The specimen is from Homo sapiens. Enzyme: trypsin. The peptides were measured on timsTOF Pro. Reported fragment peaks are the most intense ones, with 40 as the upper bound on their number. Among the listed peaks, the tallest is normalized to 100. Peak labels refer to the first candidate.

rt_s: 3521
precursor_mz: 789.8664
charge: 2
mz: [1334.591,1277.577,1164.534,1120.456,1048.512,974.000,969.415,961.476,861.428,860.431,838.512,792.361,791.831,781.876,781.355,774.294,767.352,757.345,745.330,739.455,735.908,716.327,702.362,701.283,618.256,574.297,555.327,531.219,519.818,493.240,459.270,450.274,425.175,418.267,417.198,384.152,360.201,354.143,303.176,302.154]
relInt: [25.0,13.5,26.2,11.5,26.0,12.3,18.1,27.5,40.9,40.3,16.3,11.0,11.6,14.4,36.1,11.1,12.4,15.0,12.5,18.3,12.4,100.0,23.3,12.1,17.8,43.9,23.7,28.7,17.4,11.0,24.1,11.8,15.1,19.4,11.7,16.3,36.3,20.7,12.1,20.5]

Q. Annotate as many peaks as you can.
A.
302.154 → b3
360.201 → y3
384.152 → int. PGND
459.270 → y4
531.219 → b5
574.297 → y5
618.256 → b6
701.283 → b7-H2O
702.362 → y6
716.327 → y14++
781.355 → p-NH3++
860.431 → y8
861.428 → y8 13C
961.476 → y9
1048.512 → y10
1120.456 → b11
1277.577 → y12
1334.591 → y13

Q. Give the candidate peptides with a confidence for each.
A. FPGNDSTASQDVANR
Probability correct: 99%

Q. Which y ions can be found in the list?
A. y3, y4, y5, y6, y8, y9, y10, y12, y13 and y14.